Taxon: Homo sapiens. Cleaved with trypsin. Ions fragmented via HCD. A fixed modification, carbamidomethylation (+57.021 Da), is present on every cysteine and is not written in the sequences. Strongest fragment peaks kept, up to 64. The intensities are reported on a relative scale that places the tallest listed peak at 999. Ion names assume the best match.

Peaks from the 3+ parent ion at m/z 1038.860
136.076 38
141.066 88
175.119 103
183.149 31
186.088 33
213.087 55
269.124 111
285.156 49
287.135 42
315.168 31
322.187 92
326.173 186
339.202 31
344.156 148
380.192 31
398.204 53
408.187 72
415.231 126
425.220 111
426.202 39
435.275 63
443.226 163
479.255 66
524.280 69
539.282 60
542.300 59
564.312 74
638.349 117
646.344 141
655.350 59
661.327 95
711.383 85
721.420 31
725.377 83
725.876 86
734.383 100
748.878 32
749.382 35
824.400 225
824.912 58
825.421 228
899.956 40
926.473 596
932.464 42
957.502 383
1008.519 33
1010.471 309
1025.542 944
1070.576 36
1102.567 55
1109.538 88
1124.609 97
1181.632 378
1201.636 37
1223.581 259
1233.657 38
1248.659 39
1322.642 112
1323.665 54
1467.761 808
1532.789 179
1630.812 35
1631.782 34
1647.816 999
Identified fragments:
| m/z | ion |
|---|---|
| 175.119 | y1 +R |
| 322.187 | y2 +F |
| 435.275 | y3 +I |
| 564.312 | y4 +E |
| 711.383 | y5 +F |
| 825.421 | y6 +N |
| 926.473 | y7 +T |
| 1025.542 | y8 +V |
| 1124.609 | y9 +V |
| 1181.632 | y10 +G |
| 655.350 | y11(2+) +Q |
| 1467.761 | y13 +GT |
| 734.383 | y13(2+) |
| 1647.816 | b14 |
| 1008.519 | y8-NH3 |
| 646.344 | y11-H2O(2+) |
| 725.377 | y13-H2O(2+) |
| 725.876 | y13-NH3(2+) |
| 186.088 | int. QG |
| 269.124 | int. GTQ-H2O |
| 285.156 | int. QGV |
| 287.135 | int. GTQ |
| 315.168 | int. VTN |
| 344.156 | int. GTQG |
| 415.231 | int. KGTQ |
| 136.076 | immonium Y |
Best candidate: N[+0.9840]GDYLCVKVDRTPKGTQGVVTNFEIFR, very strong
Modified residues: deamidation on N1; Chemical formula: C137H216N38O43S; Theoretical neutral mass: 3113.5604 Da; Protein match: Eukaryotic translation initiation factor 3 subunit B (EIF3B, P55884); Species: Homo sapiens